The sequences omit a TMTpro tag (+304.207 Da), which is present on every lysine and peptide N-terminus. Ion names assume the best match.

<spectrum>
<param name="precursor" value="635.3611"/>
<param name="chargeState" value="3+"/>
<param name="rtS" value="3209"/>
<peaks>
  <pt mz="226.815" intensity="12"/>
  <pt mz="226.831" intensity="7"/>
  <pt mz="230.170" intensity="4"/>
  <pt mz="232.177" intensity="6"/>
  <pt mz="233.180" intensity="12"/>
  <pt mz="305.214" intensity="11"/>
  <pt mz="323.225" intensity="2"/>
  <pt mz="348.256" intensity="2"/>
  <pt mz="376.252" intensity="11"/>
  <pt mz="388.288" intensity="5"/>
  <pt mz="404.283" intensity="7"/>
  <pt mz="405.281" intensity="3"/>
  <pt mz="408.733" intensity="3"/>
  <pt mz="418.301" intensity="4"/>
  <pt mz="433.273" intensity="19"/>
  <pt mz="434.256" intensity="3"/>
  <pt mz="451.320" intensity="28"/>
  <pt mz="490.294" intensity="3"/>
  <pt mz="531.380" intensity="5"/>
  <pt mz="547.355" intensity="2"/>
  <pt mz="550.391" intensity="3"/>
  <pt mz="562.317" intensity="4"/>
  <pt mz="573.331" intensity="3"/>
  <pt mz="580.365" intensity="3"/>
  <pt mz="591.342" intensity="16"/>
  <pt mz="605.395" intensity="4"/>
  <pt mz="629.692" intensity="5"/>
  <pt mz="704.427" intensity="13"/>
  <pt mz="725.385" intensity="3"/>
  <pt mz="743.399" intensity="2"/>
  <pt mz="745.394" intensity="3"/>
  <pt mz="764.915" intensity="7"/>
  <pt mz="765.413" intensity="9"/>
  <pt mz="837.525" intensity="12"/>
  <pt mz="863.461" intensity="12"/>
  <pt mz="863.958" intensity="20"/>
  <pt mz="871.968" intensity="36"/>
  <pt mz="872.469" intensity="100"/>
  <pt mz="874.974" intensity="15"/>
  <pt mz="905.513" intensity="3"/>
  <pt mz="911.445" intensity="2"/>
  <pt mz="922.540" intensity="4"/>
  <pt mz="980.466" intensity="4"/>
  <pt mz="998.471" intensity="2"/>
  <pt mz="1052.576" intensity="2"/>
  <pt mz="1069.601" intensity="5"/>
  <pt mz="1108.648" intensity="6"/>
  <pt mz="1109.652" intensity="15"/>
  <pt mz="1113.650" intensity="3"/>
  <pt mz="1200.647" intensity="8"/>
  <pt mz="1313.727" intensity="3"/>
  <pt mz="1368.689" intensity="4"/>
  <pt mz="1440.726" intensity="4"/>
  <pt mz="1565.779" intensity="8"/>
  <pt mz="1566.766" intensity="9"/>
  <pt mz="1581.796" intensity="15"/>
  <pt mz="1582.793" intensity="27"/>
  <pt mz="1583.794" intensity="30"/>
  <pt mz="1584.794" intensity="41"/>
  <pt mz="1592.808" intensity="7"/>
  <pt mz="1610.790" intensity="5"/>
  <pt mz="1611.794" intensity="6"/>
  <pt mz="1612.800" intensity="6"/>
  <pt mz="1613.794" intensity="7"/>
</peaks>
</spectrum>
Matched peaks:
922.540 → y5
1069.601 → y6 +F
1200.647 → y7 +M
1313.727 → y8 +I
764.915 → y11 2+ +GGT
376.252 → b1 +A
433.273 → b2 +G
490.294 → b3 +G
591.342 → b4 +T
704.427 → b5 +I
905.513 → y5-NH3
1052.576 → y6-NH3
573.331 → b4-H2O
348.256 → a1
405.281 → a2
305.214 → whole tag
765.413 → y11 2+ M+1
Matches:
1) AGGTIMFSNNKR (99%)
Modified residues: only the fixed ones; Chemical formula: C70[13C]14H140N20[15N]4O23S; Calculated monoisotopic mass: 1903.0595 Da; Precursor error: +1.0 ppm; Matched intensity: 19%; Backbone bonds with an ion: 7 of 11; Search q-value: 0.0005; Neutral mass: 1903.061 Da; Order taken from the database: S8-R12

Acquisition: Protease used: trypsin. The instrument was Orbitrap Fusion Lumos.